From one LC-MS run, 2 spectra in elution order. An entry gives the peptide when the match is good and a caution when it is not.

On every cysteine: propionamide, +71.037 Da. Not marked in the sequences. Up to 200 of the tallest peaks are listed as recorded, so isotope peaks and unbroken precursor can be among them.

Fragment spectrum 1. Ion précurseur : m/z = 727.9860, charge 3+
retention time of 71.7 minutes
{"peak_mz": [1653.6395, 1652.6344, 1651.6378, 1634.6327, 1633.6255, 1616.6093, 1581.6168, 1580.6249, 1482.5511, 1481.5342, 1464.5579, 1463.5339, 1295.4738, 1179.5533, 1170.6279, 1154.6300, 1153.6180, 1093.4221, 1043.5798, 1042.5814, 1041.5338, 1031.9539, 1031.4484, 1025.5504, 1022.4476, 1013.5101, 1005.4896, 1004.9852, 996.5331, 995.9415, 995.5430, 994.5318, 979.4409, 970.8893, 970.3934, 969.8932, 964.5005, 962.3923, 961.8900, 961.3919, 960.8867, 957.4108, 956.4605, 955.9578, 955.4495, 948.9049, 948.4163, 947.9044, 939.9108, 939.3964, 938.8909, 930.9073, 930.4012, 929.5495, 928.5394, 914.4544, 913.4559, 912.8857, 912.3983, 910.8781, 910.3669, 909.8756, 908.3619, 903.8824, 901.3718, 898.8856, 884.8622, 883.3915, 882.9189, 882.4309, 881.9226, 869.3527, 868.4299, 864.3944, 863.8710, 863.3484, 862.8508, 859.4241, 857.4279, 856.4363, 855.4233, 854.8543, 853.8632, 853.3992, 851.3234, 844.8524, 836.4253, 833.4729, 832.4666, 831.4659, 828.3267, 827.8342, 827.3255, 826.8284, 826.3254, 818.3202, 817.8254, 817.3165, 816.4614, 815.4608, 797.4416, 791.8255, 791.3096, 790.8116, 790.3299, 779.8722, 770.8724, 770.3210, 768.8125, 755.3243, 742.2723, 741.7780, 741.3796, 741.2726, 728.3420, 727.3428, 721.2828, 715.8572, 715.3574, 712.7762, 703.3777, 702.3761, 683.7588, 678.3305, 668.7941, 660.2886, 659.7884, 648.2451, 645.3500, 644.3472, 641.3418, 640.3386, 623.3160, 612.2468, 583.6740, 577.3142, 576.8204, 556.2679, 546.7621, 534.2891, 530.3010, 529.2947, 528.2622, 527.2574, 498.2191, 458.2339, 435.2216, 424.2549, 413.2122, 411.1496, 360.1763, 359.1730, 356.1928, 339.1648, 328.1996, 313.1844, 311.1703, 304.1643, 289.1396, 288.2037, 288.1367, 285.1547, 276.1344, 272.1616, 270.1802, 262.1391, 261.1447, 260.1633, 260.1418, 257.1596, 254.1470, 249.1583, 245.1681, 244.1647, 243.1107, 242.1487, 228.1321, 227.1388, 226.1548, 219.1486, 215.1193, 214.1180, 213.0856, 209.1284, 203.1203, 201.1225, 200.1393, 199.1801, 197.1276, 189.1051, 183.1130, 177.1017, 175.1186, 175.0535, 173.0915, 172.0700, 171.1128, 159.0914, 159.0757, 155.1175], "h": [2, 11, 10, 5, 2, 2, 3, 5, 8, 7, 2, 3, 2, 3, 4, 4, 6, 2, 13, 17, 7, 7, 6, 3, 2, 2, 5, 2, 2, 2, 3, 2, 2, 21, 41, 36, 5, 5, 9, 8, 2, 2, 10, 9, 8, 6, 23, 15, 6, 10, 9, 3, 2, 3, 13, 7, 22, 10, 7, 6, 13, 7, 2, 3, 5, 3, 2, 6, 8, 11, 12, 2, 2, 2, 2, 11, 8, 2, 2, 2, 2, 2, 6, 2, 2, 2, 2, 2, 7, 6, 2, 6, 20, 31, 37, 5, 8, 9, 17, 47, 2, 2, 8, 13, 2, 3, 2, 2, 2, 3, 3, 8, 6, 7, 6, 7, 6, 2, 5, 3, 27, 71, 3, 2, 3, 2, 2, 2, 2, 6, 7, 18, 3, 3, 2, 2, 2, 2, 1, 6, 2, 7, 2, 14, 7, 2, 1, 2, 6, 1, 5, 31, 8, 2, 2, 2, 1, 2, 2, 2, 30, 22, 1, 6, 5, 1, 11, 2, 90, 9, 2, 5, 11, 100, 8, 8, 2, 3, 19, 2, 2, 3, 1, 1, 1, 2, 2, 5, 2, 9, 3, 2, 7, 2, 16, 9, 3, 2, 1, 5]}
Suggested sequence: CIAVGESDGSIWNPDGIDPK with a calcium ion in place of two protons (+37.947 Da); the site is not settled (30%)
Marked peaks: 159.0914 -> Imm-W, 226.1548 -> y(2)-H2O+, 227.1388 -> y(2)-NH3+, 228.1321 -> internal AVG, 244.1647 -> y(2)+, 245.1681 -> y(2)+ isotope, 260.1418 -> a(2)+, 261.1447 -> a(2)+ isotope, 288.1367 -> b(2)+, 289.1396 -> b(2)+ isotope, 359.1730 -> b(3)+, 360.1763 -> b(3)+ isotope, 498.2191 -> internal PDGID, 529.2947 -> y(5)+, 530.3010 -> y(5)+ isotope, 741.3796 -> y(7)+, 855.4233 -> y(8)+, 862.8508 -> y(16)++, 863.3484 -> y(16)++ isotope, 903.8824 -> y(17)-NH3++, 912.3983 -> y(17)++, 938.8909 -> y(18)-H2O++, 939.3964 -> y(18)-H2O++ isotope, 947.9044 -> y(18)++, 995.9415 -> y(19)-NH3++

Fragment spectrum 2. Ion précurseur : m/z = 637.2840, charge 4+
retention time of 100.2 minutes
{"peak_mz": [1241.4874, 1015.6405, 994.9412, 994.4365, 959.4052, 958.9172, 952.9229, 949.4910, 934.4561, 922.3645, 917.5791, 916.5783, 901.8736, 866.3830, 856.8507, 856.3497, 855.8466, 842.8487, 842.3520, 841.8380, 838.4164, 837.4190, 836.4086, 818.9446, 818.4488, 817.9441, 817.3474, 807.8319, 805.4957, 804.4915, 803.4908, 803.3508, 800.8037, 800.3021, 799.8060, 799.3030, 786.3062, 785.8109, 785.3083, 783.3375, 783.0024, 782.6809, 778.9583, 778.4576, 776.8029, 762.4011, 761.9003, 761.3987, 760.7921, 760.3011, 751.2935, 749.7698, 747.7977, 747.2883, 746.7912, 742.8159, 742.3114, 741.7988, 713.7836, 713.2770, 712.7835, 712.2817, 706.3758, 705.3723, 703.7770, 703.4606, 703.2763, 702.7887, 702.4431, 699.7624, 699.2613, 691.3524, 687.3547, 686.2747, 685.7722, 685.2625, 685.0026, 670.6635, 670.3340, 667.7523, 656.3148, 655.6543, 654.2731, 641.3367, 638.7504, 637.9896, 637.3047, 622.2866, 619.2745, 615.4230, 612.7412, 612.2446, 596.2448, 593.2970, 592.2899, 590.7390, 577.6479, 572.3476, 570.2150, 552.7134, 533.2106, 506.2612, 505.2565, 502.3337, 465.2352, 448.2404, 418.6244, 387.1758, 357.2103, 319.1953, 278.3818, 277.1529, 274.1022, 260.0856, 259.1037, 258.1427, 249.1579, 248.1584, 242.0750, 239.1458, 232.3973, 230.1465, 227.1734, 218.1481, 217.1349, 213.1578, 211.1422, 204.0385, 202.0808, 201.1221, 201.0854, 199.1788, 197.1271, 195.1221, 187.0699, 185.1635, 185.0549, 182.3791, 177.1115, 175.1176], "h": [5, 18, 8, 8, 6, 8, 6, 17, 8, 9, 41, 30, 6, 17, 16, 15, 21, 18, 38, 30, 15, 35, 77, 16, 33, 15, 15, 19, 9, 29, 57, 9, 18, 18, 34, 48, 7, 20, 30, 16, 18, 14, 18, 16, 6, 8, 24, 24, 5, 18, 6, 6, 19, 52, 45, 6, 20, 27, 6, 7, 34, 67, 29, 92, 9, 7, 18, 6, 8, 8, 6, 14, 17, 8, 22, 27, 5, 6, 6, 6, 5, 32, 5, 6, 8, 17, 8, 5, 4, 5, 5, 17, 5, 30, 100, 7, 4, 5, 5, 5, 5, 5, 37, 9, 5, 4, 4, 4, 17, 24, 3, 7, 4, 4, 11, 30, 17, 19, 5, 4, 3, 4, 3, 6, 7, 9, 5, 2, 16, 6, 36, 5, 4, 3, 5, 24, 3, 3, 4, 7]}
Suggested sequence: AEGSDVANAVLDGADCIMLSGETAK, carrying a potassium ion in place of a proton (+37.956 Da) at an undetermined site (90%)
Marked peaks: 201.0854 -> b(2)+, 201.1221 -> y(2)-NH3+, 218.1481 -> y(2)+, 242.0750 -> internal GSD-H2O, 258.1427 -> internal LSG, 260.0856 -> internal GSD, 274.1022 -> internal EGS, 319.1953 -> y(3)+, 448.2404 -> y(4)+, 505.2565 -> y(5)+, 506.2612 -> y(5)+ isotope, 592.2899 -> y(6)+, 593.2970 -> y(6)+ isotope, 687.3547 -> y(7)-H2O+, 702.7887 -> y(13)++, 705.3723 -> y(7)+, 706.3758 -> y(7)+ isotope, 751.2935 -> y(14)-H2O++, 760.3011 -> y(14)++, 807.8319 -> y(15)-H2O++, 836.4086 -> y(8)+, 837.4190 -> y(8)+ isotope, 838.4164 -> y(8)+ 2nd isotope, 866.3830 -> y(16)++, 949.4910 -> y(9)+, 958.9172 -> y(18)++, 994.4365 -> y(19)++, 994.9412 -> y(19)++ isotope

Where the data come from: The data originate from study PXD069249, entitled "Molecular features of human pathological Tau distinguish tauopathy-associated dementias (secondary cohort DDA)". This one is from Homo sapiens. Pathological Tau was isolated from post-mortem brain tissue of people with different tauopathies to find disease-specific molecular features. This subset compares progressive supranuclear palsy, corticobasal degeneration and Pick's disease in one brain region (Brodmann area 39). Brain homogenised, sarkosyl-insoluble fraction isolated, FASP digestion with trypsin, C18 desalting; nanoLC (120 min gradient, C18) on Q Exactive, label-free DDA with HCD. Sample details: material: brain tissue, Brodmann area 39; extract: sarkosyl-insoluble fraction; clinical group: Pick's disease. The digesting enzyme was trypsin. Measured on Q Exactive HF (HCD).